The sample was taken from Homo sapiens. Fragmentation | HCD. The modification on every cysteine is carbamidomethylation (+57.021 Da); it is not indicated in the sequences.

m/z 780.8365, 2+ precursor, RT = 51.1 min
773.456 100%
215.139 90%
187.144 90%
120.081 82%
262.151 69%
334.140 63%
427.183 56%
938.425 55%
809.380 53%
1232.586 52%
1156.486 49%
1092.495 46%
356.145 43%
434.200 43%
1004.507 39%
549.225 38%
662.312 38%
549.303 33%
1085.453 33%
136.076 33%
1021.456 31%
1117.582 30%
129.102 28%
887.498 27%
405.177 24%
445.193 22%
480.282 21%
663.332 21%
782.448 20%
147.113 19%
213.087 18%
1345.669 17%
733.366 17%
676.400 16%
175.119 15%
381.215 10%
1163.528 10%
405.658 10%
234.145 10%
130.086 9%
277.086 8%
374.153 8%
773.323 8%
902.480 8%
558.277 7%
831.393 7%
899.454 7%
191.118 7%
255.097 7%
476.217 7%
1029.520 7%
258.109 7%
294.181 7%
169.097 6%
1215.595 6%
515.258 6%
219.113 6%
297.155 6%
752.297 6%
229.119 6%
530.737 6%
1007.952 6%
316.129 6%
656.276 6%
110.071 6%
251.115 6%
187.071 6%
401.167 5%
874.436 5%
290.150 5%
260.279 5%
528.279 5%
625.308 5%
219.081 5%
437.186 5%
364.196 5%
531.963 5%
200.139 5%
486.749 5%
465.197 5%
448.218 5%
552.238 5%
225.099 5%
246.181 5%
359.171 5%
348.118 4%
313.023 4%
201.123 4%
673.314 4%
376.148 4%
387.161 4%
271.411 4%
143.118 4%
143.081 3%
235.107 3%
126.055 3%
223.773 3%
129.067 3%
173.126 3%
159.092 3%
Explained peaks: 175.12 is y1, 262.15 is y2, 434.20 is y4, 549.23 is y5, 662.31 is y6, 809.38 is y7, 938.43 is y8, 1085.45 is y9, 1156.49 is y10, 187.07 is b2, 334.14 is b3, 405.18 is b4, 476.22 is b5, 752.30 is b7, 359.17 is y3-18, 1021.46 is y9-64, 1092.50 is y10-64, 1163.53 is y11-64, 316.13 is b3-18, 387.16 is b4-18, 448.22 is a5, 290.15 is internal FAA, 401.17 is internal LDGD, 437.19 is internal FAAM[Oxidation], 120.08 is imm F
Best match: ADFAAM[Oxidation]EFLDGDSR
P(correct): 0.99
PTMs: oxidation on M6 | Calculated mass: 1559.6562 Da | Error: +1.4 ppm | Matched intensity: 39% | From protein: Copine-2 (CPNE2, Q96FN4) | Location: 475-488 | Taxon: Homo sapiens